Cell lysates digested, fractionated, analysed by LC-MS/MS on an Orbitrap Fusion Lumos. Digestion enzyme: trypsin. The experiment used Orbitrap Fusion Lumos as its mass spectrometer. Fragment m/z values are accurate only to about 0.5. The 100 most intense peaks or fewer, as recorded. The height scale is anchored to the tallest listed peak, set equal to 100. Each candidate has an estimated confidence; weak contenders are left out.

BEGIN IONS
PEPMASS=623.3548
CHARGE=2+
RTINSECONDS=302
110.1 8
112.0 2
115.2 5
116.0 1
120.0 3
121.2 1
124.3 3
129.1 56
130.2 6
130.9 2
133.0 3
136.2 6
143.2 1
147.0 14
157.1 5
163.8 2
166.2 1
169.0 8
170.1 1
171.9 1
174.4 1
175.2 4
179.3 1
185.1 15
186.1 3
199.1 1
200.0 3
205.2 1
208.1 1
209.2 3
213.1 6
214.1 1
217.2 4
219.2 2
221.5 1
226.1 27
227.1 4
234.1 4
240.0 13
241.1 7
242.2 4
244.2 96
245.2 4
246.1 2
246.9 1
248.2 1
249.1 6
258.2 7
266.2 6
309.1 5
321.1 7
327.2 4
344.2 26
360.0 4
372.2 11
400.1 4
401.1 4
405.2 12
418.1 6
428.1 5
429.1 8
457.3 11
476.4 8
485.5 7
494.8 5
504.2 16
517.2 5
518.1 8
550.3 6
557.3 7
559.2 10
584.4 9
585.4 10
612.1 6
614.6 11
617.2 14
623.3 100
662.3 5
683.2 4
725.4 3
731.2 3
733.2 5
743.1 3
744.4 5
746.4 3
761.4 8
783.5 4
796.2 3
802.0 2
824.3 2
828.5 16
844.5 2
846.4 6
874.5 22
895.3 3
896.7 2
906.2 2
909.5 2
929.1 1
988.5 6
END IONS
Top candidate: KEC[Carbamidomethyl]PFVIKPK 99%
Modifications: carbamidomethylation on C3; Precursor error: -0.1 ppm; Backbone bonds with an ion: 8 of 9; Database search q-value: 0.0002; Residues the ladder does not order: P4-F5
What each peak is: 129.1 -> y1-H2O+ | 147.0 -> y1+ | 226.1 -> y2-H2O+ | 240.0 -> b2-H2O+ | 244.2 -> y2+ | 258.2 -> b2+ | 372.2 -> y3+ | 400.1 -> b3-H2O+ | 418.1 -> b3+ | 485.5 -> y4+ | 494.8 -> y8++ | 559.2 -> y9++ | 584.4 -> y5+ | 614.6 -> prec-H2O++ | 662.3 -> b5+ | 744.4 -> b6-NH3+ | 761.4 -> b6+ | 828.5 -> y7+ | 846.4 -> a7+ | 874.5 -> b7+ | 988.5 -> y8+